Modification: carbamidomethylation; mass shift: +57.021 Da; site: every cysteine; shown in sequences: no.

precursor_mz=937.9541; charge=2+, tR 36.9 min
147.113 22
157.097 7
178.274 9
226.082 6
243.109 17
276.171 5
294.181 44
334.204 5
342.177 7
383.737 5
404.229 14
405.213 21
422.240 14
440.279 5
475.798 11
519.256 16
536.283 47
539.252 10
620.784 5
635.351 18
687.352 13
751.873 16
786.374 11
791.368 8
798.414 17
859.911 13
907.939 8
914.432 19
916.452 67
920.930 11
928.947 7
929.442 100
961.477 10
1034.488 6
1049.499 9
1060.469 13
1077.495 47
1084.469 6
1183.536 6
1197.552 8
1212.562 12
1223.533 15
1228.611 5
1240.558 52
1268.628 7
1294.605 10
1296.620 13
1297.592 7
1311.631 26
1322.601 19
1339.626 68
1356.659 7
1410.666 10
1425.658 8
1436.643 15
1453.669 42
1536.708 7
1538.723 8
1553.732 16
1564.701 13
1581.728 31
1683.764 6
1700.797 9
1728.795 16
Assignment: [+43.0058]-ITDEQRQYYVNQFK
Confidence: probable, 85%
Modified residues: carbamylation on the N-terminus | Theoretical neutral mass: 1873.8959 Da | Mass error: -1.2 ppm | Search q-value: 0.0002 | Measured neutral mass: 1873.894 Da | Order not shown by the fragments: T2-D3, Q5-R6
Annotation: [(147.113, "y1+"), (157.097, "b1+"), (243.109, "int(NQ)"), (276.171, "y2-H2O+"), (294.181, "y2+"), (342.177, "int(VNQ)"), (404.229, "y3-H2O+"), (405.213, "y3-NH3+"), (422.240, "y3+"), (519.256, "y4-NH3+"), (536.283, "y4+"), (539.252, "b8++"), (620.784, "b9++"), (635.351, "y5+"), (687.352, "y10++"), (751.873, "y11++"), (786.374, "b6+"), (791.368, "b12++"), (798.414, "y6+"), (859.911, "y13++"), (914.432, "b7+"), (928.947, "prec-H2O++"), (929.442, "prec-NH3++"), (961.477, "y7+"), (1049.499, "a8+"), (1060.469, "b8-NH3+"), (1077.495, "b8+"), (1212.562, "a9+"), (1223.533, "b9-NH3+"), (1228.611, "y9-NH3+"), (1240.558, "b9+"), (1311.631, "a10+"), (1322.601, "b10-NH3+"), (1339.626, "b10+"), (1356.659, "y10-NH3+"), (1436.643, "b11-NH3+"), (1453.669, "b11+"), (1553.732, "a12+"), (1564.701, "b12-NH3+"), (1581.728, "b12+"), (1700.797, "y13-H2O+"), (1728.795, "b13+")]

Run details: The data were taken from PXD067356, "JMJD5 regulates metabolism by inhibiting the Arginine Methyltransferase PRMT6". Species in the dataset: Homo sapiens and Mus musculus. Recorded for this sample: genotype: JMJD5 wild type. Protease: trypsin. Fragmentation by HCD; spectra measured on Orbitrap Fusion Lumos.